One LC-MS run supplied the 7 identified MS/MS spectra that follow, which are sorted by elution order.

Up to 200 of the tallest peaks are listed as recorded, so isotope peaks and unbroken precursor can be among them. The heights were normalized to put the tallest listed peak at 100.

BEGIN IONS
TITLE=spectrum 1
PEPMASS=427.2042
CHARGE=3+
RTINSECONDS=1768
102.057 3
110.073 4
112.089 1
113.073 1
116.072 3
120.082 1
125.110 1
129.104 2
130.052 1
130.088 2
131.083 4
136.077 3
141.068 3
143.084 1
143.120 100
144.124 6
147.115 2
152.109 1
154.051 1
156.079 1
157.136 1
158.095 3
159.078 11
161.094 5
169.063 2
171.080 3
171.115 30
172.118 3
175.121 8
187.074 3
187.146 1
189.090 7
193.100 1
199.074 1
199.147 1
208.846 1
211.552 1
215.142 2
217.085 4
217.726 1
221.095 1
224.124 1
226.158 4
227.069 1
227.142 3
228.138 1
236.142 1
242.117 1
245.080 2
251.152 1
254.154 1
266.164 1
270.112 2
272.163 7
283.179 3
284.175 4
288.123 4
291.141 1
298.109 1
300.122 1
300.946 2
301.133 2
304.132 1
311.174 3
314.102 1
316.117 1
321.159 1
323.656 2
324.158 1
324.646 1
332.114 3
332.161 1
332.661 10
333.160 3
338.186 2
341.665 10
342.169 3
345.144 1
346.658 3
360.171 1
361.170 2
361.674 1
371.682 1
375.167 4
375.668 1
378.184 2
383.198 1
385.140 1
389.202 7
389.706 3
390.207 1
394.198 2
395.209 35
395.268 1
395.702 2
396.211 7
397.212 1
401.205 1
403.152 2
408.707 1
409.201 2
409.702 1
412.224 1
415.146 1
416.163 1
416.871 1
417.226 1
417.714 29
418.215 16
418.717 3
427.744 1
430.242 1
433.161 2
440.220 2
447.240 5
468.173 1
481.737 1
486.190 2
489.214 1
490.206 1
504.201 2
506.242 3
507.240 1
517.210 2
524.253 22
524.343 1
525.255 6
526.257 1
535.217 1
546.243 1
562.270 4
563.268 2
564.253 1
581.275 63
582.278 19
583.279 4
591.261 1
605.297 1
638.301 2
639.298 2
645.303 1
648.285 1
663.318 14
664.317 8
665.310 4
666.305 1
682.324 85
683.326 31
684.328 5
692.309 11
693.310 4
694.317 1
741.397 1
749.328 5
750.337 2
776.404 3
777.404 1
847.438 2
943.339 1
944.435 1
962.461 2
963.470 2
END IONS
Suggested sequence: TSEDAITDYHK
Reliability: high
Other candidates: none in contention
Modified residues: none; Formula: C54H82N14O22; Bond coverage: 9 of 10; Taxon: Leuconostoc gasicomitatum
Identified fragments: 102.057 is E immonium, 110.073 is H immonium, 129.104 is y1-H2O, 130.088 is y1-NH3, 136.077 is Y immonium, 147.115 is y1, 161.094 is a2, 171.080 is b2-H2O, 189.090 is b2, 224.124 is y3++, 266.164 is y2-H2O, 284.175 is y2, 300.122 is b3-H2O, 332.161 is y5++, 433.161 is b4, 447.240 is y3, 481.737 is y8++, 486.190 is b5-H2O, 504.201 is b5, 562.270 is y4, 563.268 is y4 isotope, 645.303 is y5-H2O, 663.318 is y5, 664.317 is y5 isotope, 776.404 is y6, 777.404 is y6 isotope, 847.438 is y7, 962.461 is y8, 963.470 is y8 isotope
Likely co-fragmented peptide: GLTGEGYR (2+, m/z 426.72): 171.115 is b2, 175.121 is y1, 272.163 is b3, 338.186 is y2, 395.209 is y3, 524.253 is y4, 581.275 is y5, 682.324 is y6

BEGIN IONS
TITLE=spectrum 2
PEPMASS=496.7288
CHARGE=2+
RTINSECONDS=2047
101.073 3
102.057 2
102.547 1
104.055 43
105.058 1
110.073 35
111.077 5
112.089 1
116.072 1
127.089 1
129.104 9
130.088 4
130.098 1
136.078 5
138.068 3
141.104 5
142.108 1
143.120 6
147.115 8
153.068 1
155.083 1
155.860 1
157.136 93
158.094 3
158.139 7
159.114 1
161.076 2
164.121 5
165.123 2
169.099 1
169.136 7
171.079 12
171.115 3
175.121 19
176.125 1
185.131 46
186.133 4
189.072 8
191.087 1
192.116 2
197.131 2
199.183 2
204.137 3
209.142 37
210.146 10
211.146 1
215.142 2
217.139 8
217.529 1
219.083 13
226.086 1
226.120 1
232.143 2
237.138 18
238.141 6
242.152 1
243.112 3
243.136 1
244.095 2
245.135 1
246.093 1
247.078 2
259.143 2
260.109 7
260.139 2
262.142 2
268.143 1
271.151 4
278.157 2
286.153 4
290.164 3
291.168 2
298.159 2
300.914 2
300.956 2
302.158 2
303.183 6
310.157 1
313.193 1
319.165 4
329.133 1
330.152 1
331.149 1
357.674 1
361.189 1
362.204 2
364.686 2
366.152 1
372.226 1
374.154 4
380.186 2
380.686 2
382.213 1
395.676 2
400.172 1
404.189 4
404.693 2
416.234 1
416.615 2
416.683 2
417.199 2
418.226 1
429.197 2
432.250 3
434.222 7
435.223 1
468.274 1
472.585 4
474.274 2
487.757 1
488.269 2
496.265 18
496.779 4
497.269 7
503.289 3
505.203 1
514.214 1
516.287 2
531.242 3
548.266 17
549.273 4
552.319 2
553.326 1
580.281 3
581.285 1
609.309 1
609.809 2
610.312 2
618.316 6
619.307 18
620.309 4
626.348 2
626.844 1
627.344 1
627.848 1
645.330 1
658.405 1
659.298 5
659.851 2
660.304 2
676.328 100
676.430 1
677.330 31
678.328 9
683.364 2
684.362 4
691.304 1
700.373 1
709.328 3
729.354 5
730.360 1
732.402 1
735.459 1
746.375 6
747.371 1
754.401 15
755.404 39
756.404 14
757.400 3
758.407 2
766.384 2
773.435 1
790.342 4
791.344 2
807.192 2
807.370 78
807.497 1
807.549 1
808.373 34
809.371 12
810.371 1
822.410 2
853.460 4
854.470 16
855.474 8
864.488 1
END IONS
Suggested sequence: DMQDALGDK
Reliability: high
Other candidates: none in contention
Modified residues: none; Formula: C39H65N11O17S; Bond coverage: 7 of 8
Identified fragments: 101.073 is Q immonium, 104.055 is M immonium, 105.058 is M immonium isotope, 129.104 is y1-H2O, 130.088 is y1-NH3, 147.115 is y1, 219.083 is a2, 247.078 is b2, 262.142 is y2, 319.165 is y3, 364.686 is y7-H2O++, 432.250 is y4, 503.289 is y5, 618.316 is y6, 729.354 is y7-NH3, 730.360 is y7-NH3 isotope, 746.375 is y7

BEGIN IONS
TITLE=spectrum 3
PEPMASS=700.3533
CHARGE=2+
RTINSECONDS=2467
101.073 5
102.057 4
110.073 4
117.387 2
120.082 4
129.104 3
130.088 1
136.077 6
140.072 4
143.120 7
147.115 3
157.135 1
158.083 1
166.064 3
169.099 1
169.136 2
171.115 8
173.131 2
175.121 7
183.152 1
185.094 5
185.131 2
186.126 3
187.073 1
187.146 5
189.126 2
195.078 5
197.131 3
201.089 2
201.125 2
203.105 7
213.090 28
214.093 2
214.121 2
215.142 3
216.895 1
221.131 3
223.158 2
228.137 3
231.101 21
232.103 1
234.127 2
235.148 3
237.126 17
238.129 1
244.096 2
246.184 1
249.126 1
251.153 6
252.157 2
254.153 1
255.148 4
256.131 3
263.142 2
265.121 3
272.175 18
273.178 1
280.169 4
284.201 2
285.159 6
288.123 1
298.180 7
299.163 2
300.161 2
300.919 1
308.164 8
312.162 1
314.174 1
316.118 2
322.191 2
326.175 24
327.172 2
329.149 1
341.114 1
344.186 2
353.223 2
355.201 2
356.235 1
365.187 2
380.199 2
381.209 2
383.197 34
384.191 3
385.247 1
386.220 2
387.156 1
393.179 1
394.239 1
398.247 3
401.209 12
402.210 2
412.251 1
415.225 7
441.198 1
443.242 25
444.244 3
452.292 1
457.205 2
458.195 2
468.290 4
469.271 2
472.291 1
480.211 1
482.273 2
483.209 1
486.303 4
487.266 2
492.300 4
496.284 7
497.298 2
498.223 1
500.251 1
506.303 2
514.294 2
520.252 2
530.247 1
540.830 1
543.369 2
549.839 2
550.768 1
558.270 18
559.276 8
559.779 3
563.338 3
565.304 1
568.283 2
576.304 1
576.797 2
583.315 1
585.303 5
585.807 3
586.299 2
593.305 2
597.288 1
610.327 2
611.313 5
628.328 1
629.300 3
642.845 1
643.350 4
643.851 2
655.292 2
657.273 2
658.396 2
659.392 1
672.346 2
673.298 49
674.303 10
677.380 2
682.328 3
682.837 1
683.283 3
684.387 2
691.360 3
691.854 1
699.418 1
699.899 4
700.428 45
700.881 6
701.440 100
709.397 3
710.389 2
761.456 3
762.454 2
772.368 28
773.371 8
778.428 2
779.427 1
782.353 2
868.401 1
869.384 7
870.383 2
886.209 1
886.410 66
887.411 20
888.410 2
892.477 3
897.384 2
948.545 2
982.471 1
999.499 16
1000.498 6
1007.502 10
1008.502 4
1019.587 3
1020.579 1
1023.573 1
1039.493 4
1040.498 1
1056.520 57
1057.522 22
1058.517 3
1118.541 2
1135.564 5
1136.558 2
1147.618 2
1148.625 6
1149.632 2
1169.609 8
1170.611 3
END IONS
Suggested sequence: ETIGLNVDDGNPR
Reliability: very high
Other candidates: none in contention
Modified residues: none; Formula: C57H94N18O23; Bond coverage: 11 of 12
Identified fragments: 102.057 is a1, 143.120 is int. IG-CO, 171.115 is int. IG, 175.121 is y1, 186.126 is int. NV-CO, 187.146 is int. TI-CO, 197.131 is int. TI-H2O, 203.105 is a2, 213.090 is b2-H2O, 214.093 is b2-H2O isotope, 214.121 is int. NV, 215.142 is int. TI, 228.137 is int. LN, 231.101 is b2, 232.103 is b2 isotope, 255.148 is y2-NH3, 272.175 is y2, 273.178 is y2 isotope, 284.201 is int. IGL, 285.159 is int. GLN, 326.175 is b3-H2O, 329.149 is int. NVD, 344.186 is b3, 383.197 is b4-H2O, 385.247 is int. TIGL, 386.220 is y3, 387.156 is int. VDDG, 398.247 is int. IGLN, 401.209 is b4, 402.210 is b4 isotope, 443.242 is y4, 444.244 is y4 isotope, 496.284 is b5-H2O, 500.251 is y9++, 514.294 is b5, 520.252 is y10-NH3++, 558.270 is y5, 559.276 is y5 isotope, 576.304 is y11-H2O++, 576.797 is y11-NH3++, 585.303 is y11++, 585.807 is y11++ isotope, 610.327 is b6-H2O, 611.313 is b6-NH3, 655.292 is y6-H2O, 673.298 is y6, 674.303 is y6 isotope, 709.397 is b7-H2O, 772.368 is y7, 773.371 is y7 isotope, 868.401 is y8-H2O, 869.384 is y8-NH3, 870.383 is y8-NH3 isotope, 886.410 is y8, 887.411 is y8 isotope, 888.410 is y8 2nd isotope, 982.471 is y9-NH3, 999.499 is y9, 1000.498 is y9 isotope, 1039.493 is y10-NH3, 1040.498 is y10-NH3 isotope, 1056.520 is y10, 1057.522 is y10 isotope, 1058.517 is y10 2nd isotope, 1169.609 is y11, 1170.611 is y11 isotope

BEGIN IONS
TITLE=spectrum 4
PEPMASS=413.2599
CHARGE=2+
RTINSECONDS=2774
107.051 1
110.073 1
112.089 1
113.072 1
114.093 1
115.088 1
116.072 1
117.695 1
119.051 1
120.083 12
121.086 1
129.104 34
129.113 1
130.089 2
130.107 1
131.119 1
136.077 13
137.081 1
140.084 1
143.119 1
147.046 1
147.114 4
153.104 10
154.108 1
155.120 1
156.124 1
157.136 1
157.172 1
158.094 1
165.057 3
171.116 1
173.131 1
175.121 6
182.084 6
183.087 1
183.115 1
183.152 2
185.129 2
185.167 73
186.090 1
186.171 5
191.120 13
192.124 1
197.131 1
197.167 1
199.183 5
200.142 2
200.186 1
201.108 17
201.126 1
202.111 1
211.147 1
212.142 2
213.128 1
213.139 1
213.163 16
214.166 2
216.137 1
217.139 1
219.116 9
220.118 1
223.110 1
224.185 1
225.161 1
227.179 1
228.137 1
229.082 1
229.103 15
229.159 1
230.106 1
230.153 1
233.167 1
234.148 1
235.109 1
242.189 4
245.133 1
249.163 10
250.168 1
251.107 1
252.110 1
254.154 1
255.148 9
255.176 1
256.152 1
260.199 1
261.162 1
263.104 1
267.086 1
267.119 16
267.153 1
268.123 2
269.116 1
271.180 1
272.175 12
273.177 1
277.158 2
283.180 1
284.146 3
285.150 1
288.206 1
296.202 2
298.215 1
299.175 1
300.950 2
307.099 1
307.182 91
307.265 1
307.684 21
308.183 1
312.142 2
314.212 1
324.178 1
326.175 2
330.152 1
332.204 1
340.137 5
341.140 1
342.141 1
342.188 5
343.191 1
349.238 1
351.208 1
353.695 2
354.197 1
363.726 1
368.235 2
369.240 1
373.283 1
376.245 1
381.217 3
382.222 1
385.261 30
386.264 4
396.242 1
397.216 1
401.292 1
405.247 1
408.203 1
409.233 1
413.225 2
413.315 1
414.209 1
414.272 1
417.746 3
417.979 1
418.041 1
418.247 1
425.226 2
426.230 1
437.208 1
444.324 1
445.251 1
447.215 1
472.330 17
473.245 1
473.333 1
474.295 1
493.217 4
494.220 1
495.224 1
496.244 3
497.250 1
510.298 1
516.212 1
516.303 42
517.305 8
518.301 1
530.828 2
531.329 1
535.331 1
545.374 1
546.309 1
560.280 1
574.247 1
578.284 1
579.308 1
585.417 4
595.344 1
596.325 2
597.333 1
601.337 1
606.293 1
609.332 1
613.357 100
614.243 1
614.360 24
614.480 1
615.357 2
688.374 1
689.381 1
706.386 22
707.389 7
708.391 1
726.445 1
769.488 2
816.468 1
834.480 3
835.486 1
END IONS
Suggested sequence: VIPMLPR
Reliability: very high
Other candidates: none in contention
Modified residues: none; Formula: C38H68N10O8S; Bond coverage: 6 of 6
Identified fragments: 112.089 is R-NH3 immonium, 158.094 is y1-NH3, 175.121 is y1, 183.152 is int. IP-CO, 185.167 is a2, 186.171 is a2 isotope, 201.108 is int. PM-CO, 202.111 is int. PM-CO isotope, 211.147 is int. IP, 213.163 is b2, 214.166 is b2 isotope, 217.139 is int. ML-CO, 229.103 is int. PM, 230.106 is int. PM isotope, 245.133 is int. ML, 255.148 is y2-NH3, 256.152 is y2-NH3 isotope, 272.175 is y2, 273.177 is y2 isotope, 307.182 is y5++, 307.684 is y5++ isotope, 308.183 is y5++ 2nd isotope, 342.188 is int. IPM, 343.191 is int. IPM isotope, 363.726 is y6++, 368.235 is y3-NH3, 369.240 is y3-NH3 isotope, 385.261 is y3, 386.264 is y3 isotope, 516.303 is y4, 517.305 is y4 isotope, 596.325 is y5-NH3, 597.333 is y5-NH3 isotope, 613.357 is y5, 614.360 is y5 isotope, 615.357 is y5 2nd isotope, 726.445 is y6

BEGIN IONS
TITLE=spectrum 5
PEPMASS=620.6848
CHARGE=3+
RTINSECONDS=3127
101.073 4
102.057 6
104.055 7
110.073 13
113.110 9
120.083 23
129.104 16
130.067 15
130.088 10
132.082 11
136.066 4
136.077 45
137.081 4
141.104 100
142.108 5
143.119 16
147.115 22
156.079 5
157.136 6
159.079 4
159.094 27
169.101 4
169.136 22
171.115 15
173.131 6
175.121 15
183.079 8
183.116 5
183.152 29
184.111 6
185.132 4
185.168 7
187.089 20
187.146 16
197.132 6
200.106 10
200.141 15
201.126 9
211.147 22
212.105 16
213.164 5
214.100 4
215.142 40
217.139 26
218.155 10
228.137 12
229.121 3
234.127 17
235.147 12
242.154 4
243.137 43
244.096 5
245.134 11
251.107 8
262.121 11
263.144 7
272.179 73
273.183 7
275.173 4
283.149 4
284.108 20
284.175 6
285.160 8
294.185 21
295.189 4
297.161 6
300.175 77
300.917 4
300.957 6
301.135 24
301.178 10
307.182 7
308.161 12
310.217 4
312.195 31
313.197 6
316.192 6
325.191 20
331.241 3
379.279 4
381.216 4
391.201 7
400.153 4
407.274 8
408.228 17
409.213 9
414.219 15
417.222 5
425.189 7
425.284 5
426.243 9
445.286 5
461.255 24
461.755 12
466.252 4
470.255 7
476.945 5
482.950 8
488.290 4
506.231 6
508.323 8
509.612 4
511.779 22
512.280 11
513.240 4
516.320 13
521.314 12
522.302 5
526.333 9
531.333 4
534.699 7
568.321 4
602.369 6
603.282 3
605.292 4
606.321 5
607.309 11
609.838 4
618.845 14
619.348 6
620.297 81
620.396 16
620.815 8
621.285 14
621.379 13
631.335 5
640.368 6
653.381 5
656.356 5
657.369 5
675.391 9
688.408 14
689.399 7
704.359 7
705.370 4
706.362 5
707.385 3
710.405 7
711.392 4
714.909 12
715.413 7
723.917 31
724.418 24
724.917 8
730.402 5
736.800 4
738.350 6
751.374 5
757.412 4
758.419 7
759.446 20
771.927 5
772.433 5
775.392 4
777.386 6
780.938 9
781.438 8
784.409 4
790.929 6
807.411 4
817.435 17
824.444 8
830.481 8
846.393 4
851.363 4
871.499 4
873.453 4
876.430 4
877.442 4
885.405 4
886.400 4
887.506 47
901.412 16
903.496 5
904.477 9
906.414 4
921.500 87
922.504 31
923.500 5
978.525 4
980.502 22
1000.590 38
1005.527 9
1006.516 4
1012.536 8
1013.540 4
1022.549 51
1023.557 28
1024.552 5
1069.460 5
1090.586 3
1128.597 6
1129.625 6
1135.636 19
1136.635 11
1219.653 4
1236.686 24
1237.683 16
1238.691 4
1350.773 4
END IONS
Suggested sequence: IWNPLTITPNGHANLAK
Reliability: very high
Other candidates: none in contention
Modified residues: none; Formula: C85H134N24O23; Bond coverage: 15 of 16; Taxon: Leuconostoc gasicomitatum
Identified fragments: 110.073 is H immonium, 129.104 is y1-H2O, 130.088 is y1-NH3, 147.115 is y1, 159.094 is W immonium, 200.141 is y2-H2O, 201.126 is y2-NH3, 218.155 is y2, 272.179 is a2, 273.183 is a2 isotope, 294.185 is int. PLT-H2O, 295.189 is int. PLT-H2O isotope, 300.175 is b2, 312.195 is int. PLT, 313.197 is int. PLT isotope, 316.192 is int. TIT, 325.191 is int. NPL, 331.241 is y3, 414.219 is b3, 425.284 is int. PLTI, 426.243 is int. NPLT, 445.286 is y4, 461.255 is y9++, 461.755 is y9++ isotope, 482.950 is y14+++, 511.779 is y10++, 512.280 is y10++ isotope, 516.320 is y5, 526.333 is int. PLTIT, 568.321 is y11++, 609.838 is y12-H2O++, 618.845 is y12++, 619.348 is y12++ isotope, 653.381 is y6, 675.391 is y13++, 710.405 is y7, 714.909 is y14-H2O++, 715.413 is y14-H2O++ isotope, 723.917 is y14++, 724.418 is y14++ isotope, 724.917 is y14++ 2nd isotope, 771.927 is y15-H2O++, 772.433 is y15-H2O++ isotope, 780.938 is y15++, 781.438 is y15++ isotope, 824.444 is y8, 904.477 is y9-NH3, 921.500 is y9, 922.504 is y9 isotope, 923.500 is y9 2nd isotope, 1005.527 is y10-NH3, 1022.549 is y10, 1023.557 is y10 isotope, 1024.552 is y10 2nd isotope, 1135.636 is y11, 1136.635 is y11 isotope, 1219.653 is y12-NH3, 1236.686 is y12, 1237.683 is y12 isotope, 1238.691 is y12 2nd isotope
Likely co-fragmented peptide: NFYSVDMLPR (2+, m/z 621.31): 175.121 is y1, 262.121 is b2, 425.189 is b3, 631.335 is y5, 730.402 is y6, 817.435 is y7, 980.502 is y8

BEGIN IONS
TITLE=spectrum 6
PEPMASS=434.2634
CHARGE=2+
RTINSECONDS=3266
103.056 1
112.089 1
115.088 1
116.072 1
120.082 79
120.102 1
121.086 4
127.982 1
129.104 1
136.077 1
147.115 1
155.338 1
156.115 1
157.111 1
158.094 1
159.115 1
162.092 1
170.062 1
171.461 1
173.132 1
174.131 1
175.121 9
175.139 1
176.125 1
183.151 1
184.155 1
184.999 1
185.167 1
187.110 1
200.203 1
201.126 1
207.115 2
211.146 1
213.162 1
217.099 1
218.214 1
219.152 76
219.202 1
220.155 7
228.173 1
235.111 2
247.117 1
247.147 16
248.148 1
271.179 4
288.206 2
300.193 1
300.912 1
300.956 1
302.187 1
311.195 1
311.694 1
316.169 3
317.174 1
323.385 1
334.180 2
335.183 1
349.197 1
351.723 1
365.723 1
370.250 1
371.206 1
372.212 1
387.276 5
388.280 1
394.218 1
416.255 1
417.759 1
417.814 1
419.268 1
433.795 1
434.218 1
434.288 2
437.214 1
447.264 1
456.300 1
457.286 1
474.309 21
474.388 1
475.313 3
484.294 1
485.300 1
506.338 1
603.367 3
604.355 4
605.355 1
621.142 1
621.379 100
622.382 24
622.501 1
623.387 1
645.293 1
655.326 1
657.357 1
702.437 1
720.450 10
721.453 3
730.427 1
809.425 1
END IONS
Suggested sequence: FVFSVLR
Reliability: very high
Other candidates: none in contention
Modified residues: none; Formula: C43H66N10O9; Bond coverage: 6 of 6
Identified fragments: 112.089 is R-NH3 immonium, 120.082 is F immonium, 121.086 is F immonium isotope, 157.111 is y1-H2O, 158.094 is y1-NH3, 159.115 is int. SV-CO, 175.121 is y1, 176.125 is y1 isotope, 185.167 is int. VL-CO, 187.110 is int. SV, 207.115 is int. FS-CO, 213.162 is int. VL, 217.099 is int. FS-H2O, 219.152 is a2, 220.155 is a2 isotope, 235.111 is int. FS, 247.147 is b2, 248.148 is b2 isotope, 271.179 is y2-NH3, 288.206 is y2, 300.193 is int. SVL, 302.187 is y5-H2O++, 311.195 is y5++, 311.694 is y5++ isotope, 316.169 is int. VFS-H2O, 317.174 is int. VFS-H2O isotope, 334.180 is int. VFS, 335.183 is int. VFS isotope, 351.723 is y6-H2O++, 370.250 is y3-NH3, 387.276 is y3, 388.280 is y3 isotope, 394.218 is b3, 447.264 is int. FSVL, 456.300 is y4-H2O, 457.286 is y4-NH3, 474.309 is y4, 475.313 is y4 isotope, 603.367 is y5-H2O, 604.355 is y5-NH3, 605.355 is y5-NH3 isotope, 621.379 is y5, 622.382 is y5 isotope, 623.387 is y5 2nd isotope, 702.437 is y6-H2O, 720.450 is y6, 721.453 is y6 isotope

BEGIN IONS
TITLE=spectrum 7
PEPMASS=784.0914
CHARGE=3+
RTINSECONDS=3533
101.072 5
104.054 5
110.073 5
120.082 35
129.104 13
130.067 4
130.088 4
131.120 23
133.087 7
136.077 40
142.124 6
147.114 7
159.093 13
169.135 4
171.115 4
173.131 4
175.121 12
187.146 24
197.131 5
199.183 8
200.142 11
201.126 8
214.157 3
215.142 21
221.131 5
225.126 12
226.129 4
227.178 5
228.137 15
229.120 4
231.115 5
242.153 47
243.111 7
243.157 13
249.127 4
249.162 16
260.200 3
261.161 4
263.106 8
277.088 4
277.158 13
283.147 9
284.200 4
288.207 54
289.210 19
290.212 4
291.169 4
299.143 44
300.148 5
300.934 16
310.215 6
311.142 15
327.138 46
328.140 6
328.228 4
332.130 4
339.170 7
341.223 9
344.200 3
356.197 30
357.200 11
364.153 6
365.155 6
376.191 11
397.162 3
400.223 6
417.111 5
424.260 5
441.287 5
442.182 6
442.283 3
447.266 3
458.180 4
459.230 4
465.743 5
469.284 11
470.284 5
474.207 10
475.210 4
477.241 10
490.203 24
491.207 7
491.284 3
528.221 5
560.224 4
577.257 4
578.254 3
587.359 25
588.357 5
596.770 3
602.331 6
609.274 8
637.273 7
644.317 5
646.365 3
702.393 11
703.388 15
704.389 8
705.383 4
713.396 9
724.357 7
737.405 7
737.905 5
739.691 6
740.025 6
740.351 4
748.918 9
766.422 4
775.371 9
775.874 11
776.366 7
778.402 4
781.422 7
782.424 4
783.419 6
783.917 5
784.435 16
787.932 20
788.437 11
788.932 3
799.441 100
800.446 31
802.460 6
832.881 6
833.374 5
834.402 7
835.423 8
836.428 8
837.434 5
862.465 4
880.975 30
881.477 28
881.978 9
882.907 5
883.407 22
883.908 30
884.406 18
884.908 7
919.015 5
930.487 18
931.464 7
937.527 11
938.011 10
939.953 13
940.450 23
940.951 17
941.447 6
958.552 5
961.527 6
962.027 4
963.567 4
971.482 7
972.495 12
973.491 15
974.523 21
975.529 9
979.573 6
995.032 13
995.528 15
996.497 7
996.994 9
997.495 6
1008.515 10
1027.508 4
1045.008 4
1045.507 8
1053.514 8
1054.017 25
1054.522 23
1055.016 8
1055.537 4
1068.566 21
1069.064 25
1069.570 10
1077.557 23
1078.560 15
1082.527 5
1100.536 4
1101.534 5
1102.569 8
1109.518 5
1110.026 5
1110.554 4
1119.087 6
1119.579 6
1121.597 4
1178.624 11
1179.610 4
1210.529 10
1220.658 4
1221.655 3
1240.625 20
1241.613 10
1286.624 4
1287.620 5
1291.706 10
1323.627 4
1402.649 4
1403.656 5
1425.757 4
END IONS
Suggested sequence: LTFDIWTNGSIKPSDALSLGSK
Reliability: high
Other candidates: none in contention
Modified residues: none; Formula: C106H168N26O34; Bond coverage: 11 of 21; Taxon: Leuconostoc gelidum
Identified fragments: 120.082 is F immonium, 129.104 is y1-H2O, 130.088 is y1-NH3, 147.114 is y1, 159.093 is W immonium, 187.146 is a2, 197.131 is b2-H2O, 215.142 is b2, 291.169 is y3, 344.200 is b3-H2O, 459.230 is b4-H2O, 477.241 is b4, 491.284 is y5, 737.405 is b13++, 737.905 is b13++ isotope, 787.932 is y16++, 788.437 is y16++ isotope, 788.932 is y16++ 2nd isotope, 880.975 is y17++, 881.477 is y17++ isotope, 881.978 is y17++ 2nd isotope, 930.487 is b17++, 937.527 is y18++, 973.491 is b8-H2O, 974.523 is y10, 975.529 is y10 isotope, 995.032 is y19++, 995.528 is y19++ isotope, 1068.566 is y20++, 1069.064 is y20++ isotope, 1069.570 is y20++ 2nd isotope, 1102.569 is b21++, 1119.087 is y21++, 1119.579 is y21++ isotope

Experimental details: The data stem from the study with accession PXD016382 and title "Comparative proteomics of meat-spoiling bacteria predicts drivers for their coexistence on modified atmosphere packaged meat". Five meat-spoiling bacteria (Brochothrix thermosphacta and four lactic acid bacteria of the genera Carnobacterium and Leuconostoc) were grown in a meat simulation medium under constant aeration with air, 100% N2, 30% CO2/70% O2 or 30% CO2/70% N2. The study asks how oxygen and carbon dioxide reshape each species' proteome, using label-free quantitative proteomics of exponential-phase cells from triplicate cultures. Sample conditions: material: bacterial cells; medium: meat simulation medium; time: exponential growth phase. The peptides come from proteins digested with trypsin. The peptide ions were fragmented by HCD; the mass spectrometer was Q Exactive HF-X.